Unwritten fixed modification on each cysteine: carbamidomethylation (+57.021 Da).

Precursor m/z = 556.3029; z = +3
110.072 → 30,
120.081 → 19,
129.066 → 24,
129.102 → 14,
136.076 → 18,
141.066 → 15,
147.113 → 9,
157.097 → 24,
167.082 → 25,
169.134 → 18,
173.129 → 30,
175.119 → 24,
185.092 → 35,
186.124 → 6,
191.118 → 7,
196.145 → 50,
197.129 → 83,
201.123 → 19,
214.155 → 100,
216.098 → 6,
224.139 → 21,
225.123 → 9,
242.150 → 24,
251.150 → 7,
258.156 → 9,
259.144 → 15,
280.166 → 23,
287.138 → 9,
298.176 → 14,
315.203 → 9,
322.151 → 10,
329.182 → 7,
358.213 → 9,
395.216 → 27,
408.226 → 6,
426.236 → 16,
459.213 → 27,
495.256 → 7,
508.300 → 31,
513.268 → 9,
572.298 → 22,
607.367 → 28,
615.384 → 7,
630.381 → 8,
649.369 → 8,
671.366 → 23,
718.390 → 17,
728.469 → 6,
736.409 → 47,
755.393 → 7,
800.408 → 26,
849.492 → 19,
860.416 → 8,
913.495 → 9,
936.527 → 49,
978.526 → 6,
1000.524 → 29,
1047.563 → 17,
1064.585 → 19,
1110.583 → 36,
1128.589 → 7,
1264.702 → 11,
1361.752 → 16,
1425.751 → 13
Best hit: QLPSLQSLEVLHM[+15.9949]R
Assignment confidence: confident, 99%
Mods: oxidation on M13; Molecular formula: C72H123N21O22S; Precursor error: -0.2 ppm; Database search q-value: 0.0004
Identified fragments: 110.072 -> imm(H), 175.119 -> y1, 214.155 -> a2, 224.139 -> b2-H2O, 225.123 -> b2-NH3, 242.150 -> b2, 258.156 -> y2-CH4SO, 280.166 -> int(LPS-H2O), 298.176 -> int(LPS), 322.151 -> y2, 329.182 -> int(SLQ), 395.216 -> y3-CH4SO, 408.226 -> b4-H2O, 426.236 -> b4, 459.213 -> y3, 508.300 -> y4-CH4SO, 513.268 -> int(PSLQS), 572.298 -> y4, 607.367 -> y5-CH4SO, 649.369 -> b6-H2O, 671.366 -> y5, 736.409 -> y6-CH4SO, 800.408 -> y6, 849.492 -> y7-CH4SO, 913.495 -> y7, 936.527 -> y8-CH4SO, 978.526 -> b9-H2O, 1000.524 -> y8, 1064.585 -> y9-CH4SO, 1128.589 -> y9, 1264.702 -> y11-CH4SO, 1361.752 -> y12-CH4SO, 1425.751 -> y12

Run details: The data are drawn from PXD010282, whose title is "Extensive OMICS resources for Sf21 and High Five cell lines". Organisms in this study: Spodoptera frugiperda and Trichoplusia ni. Sample conditions: strain: Sf21; material: cells; extract: tryptic peptides, high pH reversed-phase prefractionated; method: MaxQuant Andromeda peak list, HCD FTMS. Digestion of the proteins employed trypsin. These are deconvoluted peaks, so an ion of higher charge, the precursor included, can appear at its 1+ m/z.